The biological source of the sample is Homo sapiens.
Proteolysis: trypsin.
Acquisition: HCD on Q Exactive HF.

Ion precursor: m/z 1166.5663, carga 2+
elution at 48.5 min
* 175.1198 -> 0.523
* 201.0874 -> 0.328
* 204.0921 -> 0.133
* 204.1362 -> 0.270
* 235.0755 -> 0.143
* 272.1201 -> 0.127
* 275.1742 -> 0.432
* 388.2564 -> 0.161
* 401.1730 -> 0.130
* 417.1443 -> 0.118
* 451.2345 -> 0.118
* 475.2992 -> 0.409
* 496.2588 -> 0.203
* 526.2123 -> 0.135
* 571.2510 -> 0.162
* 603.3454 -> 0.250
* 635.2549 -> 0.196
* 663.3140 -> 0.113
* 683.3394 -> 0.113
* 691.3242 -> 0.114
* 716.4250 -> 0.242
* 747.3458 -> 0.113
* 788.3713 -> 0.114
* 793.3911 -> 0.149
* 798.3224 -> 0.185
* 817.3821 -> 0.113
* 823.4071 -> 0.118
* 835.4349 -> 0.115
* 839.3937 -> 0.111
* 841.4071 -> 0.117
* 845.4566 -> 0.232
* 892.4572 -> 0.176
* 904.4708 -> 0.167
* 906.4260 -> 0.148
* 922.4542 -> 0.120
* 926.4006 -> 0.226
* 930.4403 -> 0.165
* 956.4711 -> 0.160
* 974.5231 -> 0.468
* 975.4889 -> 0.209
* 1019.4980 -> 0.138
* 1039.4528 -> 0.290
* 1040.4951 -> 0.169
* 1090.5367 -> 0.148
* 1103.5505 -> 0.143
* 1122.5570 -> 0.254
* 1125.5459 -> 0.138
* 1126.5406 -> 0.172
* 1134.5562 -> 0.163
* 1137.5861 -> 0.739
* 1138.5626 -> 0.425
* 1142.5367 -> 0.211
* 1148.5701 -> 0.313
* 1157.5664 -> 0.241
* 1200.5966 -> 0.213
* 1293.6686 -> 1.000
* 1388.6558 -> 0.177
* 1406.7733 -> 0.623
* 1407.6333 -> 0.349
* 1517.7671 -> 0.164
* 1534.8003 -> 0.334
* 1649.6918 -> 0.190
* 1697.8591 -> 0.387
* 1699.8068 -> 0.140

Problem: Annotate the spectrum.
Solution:
- y2, 204.1362
- y3, 275.1742
- y4, 388.2564
- y6, 603.3454
- y7, 716.4250
- y8, 845.4566
- y9, 974.5231
- y10, 1137.5861
- y11, 1293.6686
- y12, 1406.7733
- y13, 1534.8003
- y14, 1697.8591
- b2, 201.0874
- b3, 272.1201
- b4, 401.1730
- b9, 1039.4528
- y13-NH3, 1517.7671
- parent-CH4SO²⁺, 1134.5562
- parent-H2O²⁺, 1157.5664
- int(SM[+15.9949]), 235.0755

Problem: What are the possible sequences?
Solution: AEAESM[+15.9949]YQIK[+27.9949]YEELQSLAGK
Probability correct: 0.90

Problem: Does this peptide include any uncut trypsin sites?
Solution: There are none.